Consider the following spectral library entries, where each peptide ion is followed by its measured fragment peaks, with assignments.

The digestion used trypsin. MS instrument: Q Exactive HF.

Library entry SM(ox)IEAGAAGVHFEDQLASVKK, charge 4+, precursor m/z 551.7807
101.0714, 86 <Q immonium>; 103.3463, 66; 110.0716, 113 <H immonium>; 120.0810, 153 <F immonium>; 129.0662, 62 <int(AG)>; 129.1024, 632 <y1-H2O+>; 130.0864, 79 <y1-NH3+>; 136.0394, 171; 136.0759, 114; 143.0814, 177 <int(AA)>
147.1128, 137 <y1+>; 154.0498, 636; 155.0819, 82; 157.1334, 82; 171.0765, 230 <b2-CH4SO+>; 173.0920, 92; 175.1192, 119; 187.1441, 65; 199.1079, 99; 199.1806, 76
200.0378, 140; 215.1389, 342 <int(IE-CO)>; 218.0481, 134; 226.1555, 82; 228.1714, 71 <int(VK)>; 235.0747, 999 <b2+>; 243.1342, 305 <int(IE)>; 257.1971, 66 <y2-H2O+>; 275.2080, 305 <y2+>; 283.1402, 101
311.1356, 105; 348.1585, 202 <b3+>; 361.1829, 69; 374.2773, 100 <y3+>; 461.3085, 419 <y4+>; 495.1779, 117; 532.3452, 679 <y5+>; 542.2559, 69; 603.2910, 89; 605.2568, 111 <b6+>
645.4319, 154 <y6+>; 651.3459, 192 <y11++>; 676.3000, 65 <b7+>; 729.3922, 162 <y13++>; 756.3297, 74; 756.4587, 85 <y7-NH3+>; 764.9095, 256 <y14++>; 800.4268, 81 <y15++>; 828.9379, 161 <y16++>; 864.4576, 367 <y17++>
884.3868, 64; 892.2943, 86; 928.9799, 174 <y18++>; 955.4259, 90; 980.4323, 67; 981.4331, 83; 989.3408, 66; 1012.4487, 106; 1017.5568, 95 <y9+>; 1083.4918, 99
1084.4727, 65; 1164.6292, 149 <y10+>; 1301.6848, 89 <y11+>; 1325.6111, 97
Match probability: 99%

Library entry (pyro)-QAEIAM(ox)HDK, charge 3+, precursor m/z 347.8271
102.0554, 204 <E immonium>; 110.0716, 239 <H immonium>; 127.0504, 40; 127.0868, 74; 129.0660, 80; 129.1023, 390 <y1-H2O+>; 130.0863, 182 <y1-NH3+>; 136.0757, 151; 138.0550, 83; 147.1127, 315 <y1+>
155.0816, 999 <a2+>; 157.1333, 39; 173.0556, 73; 173.0923, 81; 173.1287, 91; 175.1191, 239; 183.0766, 240 <b2+>; 197.1284, 544; 201.1230, 31; 213.6212, 144
215.1389, 190; 215.6957, 35; 222.1236, 40; 225.1234, 82; 240.1340, 83; 241.6212, 32 <y4-CH4SO++>; 249.1329, 74; 249.1636, 100; 253.0934, 176; 262.1397, 132 <y2+>
266.1414, 61; 271.1044, 62; 272.1240, 41; 273.6212, 91 <y4++>; 277.1398, 245 <y5-CH4SO++>; 288.0822, 35; 292.1397, 33; 296.1608, 31; 299.6567, 80; 303.2141, 230
303.3098, 33; 305.1826, 32; 309.1389, 338 <y5++>; 316.6718, 39; 355.1610, 203; 360.1997, 69; 365.6806, 35 <y6++>; 374.1845, 87; 389.1977, 194; 399.1985, 303 <y3+>
402.6954, 99; 418.2409, 114; 421.1959, 120 <y7-H2O++>; 460.2089, 91; 471.1646, 62 <int(AM(ox)HD)>; 482.2347, 172 <y4-CH4SO+>; 497.2582, 87; 497.3187, 128; 531.2766, 83; 546.2321, 142 <y4+>
553.2729, 281 <y5-CH4SO+>; 598.3043, 68; 617.2698, 309 <y5+>; 632.3372, 34
Match probability: 99%

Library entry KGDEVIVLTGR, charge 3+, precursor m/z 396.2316
112.0872, 66 <R-NH3 immonium>; 120.0808, 302; 129.1024, 130; 136.0757, 345; 143.1180, 73; 147.1127, 36; 157.1333, 224; 158.0924, 185 <y1-NH3+>; 166.1226, 95; 172.1079, 33
175.1189, 476 <y1+>; 185.1280, 124; 185.1647, 207 <int(VI-CO)>; 187.1442, 60 <int(LT-CO)>; 197.1286, 36 <int(LT-H2O)>; 199.1804, 71; 213.1595, 109 <int(VI)>; 215.1135, 135 <y2-NH3+>; 215.1389, 269 <int(LT)>; 232.1402, 182 <y2+>
235.1436, 266; 243.1341, 35; 255.1451, 34; 271.1759, 35; 283.1394, 39 <b3-H2O+>; 288.2026, 86; 289.1593, 37; 301.1507, 117 <b3+>; 302.0972, 63 <int(GDE)>; 316.1614, 121 <y3-NH3+>
333.1875, 701 <y3+>; 345.2246, 33; 367.2085, 36; 378.1532, 33; 378.2095, 31; 401.1671, 36 <int(GDEV)>; 401.2872, 40; 412.1828, 109 <b4-H2O+>; 428.2614, 90 <y4-H2O+>; 430.1922, 145 <b4+>
435.2704, 67; 446.2716, 999 <y4+>; 501.2672, 268 <a5+>; 511.2485, 115 <b5-H2O+>; 512.3196, 33; 527.3295, 92 <y5-H2O+>; 529.2612, 643 <b5+>; 529.3443, 340; 530.3079, 35; 535.2989, 90
545.3399, 802 <y5+>; 549.3130, 310; 565.2710, 127; 606.3353, 386; 614.3488, 162 <a6+>; 621.3299, 115; 624.3356, 33 <b6-H2O+>; 628.4139, 89; 642.3440, 442 <b6+>; 658.4243, 32 <y6+>
677.3732, 362; 678.3602, 300; 713.4185, 32 <a7+>; 741.4134, 128 <b7+>
Match probability: 99%